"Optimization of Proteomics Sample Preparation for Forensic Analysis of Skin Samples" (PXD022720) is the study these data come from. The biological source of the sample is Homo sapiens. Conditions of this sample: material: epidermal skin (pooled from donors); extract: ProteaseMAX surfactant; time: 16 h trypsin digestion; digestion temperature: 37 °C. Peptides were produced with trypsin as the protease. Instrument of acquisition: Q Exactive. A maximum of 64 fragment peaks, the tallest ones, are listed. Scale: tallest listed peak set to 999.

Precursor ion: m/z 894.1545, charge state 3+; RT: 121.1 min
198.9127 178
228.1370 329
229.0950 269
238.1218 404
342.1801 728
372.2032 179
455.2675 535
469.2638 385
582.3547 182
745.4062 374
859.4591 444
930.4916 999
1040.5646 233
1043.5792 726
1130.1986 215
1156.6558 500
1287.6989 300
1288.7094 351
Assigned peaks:
469.2638,y3+
582.3547,y4+
745.4062,y5+
859.4591,y6+
930.4916,y7+
1043.5792,y8+
1156.6558,y9+
1287.6989,y10+
228.1370,b2+
342.1801,b3+
455.2675,b4+
229.0950,internal NN
1288.7094,y10+ 13C
Proposed peptides:
* INNLIENIDPGTVMLLANYIFFR, probability 0.90
PTMs: none | Formula: C124H194N30O34S | Backbone bonds with an ion: 11 of 22 | Organism: Homo sapiens | Stretches of unproven order: I1-N2, I5-V13, F21-R23